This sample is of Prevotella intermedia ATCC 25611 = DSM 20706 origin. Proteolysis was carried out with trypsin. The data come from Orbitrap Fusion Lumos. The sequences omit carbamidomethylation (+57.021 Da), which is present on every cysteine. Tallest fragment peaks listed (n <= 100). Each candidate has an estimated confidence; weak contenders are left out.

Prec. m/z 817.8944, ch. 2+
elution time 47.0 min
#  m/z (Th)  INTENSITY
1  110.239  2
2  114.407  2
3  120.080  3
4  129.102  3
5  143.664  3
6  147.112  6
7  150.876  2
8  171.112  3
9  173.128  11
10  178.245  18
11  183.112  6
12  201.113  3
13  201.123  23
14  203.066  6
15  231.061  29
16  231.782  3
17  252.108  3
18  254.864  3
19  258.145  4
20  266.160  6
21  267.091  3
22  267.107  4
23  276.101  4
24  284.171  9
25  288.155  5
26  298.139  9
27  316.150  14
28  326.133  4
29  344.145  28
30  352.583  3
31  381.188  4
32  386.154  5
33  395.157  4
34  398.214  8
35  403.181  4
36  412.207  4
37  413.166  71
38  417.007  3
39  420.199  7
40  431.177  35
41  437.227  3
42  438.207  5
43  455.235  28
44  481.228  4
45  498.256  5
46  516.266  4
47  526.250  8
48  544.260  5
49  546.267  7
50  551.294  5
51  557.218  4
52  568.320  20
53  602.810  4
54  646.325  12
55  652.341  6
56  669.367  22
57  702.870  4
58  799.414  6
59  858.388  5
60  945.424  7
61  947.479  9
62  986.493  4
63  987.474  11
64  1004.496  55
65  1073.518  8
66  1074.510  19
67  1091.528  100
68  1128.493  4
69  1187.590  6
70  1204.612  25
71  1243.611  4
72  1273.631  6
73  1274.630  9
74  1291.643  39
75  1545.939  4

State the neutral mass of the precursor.
The calculation (m/z − 1.00728) × 2 returns 1633.774 Da.

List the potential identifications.
DDISLSGMFTLGNHK (very high, 99%)

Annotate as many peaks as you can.
imm. F 120.080 | y1-H2O 129.102 | y1 147.112 | int LG 171.112 | int IS-CO 173.128 | int IS-H2O 183.112 | int IS 201.123 | a2 203.066 | b2 231.061 | int NH 252.108 | int LSG 258.145 | y2-H2O 266.160 | int SGM 276.101 | y2 284.171 | int SLS 288.155 | a3 316.150 | b3-H2O 326.133 | b3 344.145 | y3-NH3 381.188 | y3 398.214 | a4 403.181 | b4-H2O 413.166 | b4 431.177 | y4-H2O 437.227 | y4-NH3 438.207 | y4 455.235 | a5 516.266 | b5-H2O 526.250 | b5 544.260 | y10^2 546.267 | y5-NH3 551.294 | y5 568.320 | y11^2 602.810 | y12^2 646.325 | y6-NH3 652.341 | y6 669.367 | y13^2 702.870 | y7-NH3 799.414 | y8 947.479 | y9-H2O 986.493 | y9-NH3 987.474 | y9 1004.496 | y10-H2O 1073.518 | y10-NH3 1074.510 | y10 1091.528 | y11-NH3 1187.590 | y11 1204.612 | y12-H2O 1273.631 | y12 1291.643

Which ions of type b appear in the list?
b2, b3, b4 and b5.

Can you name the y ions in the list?
y1, y2, y3, y4, y5, y6, y8, y9, y10, y11, y12 and y13.

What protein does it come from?
TonB-dependent receptor (CTM62_04825, A0A2D3L693), residues 341 to 355 (other genes whose proteins hold it: 9).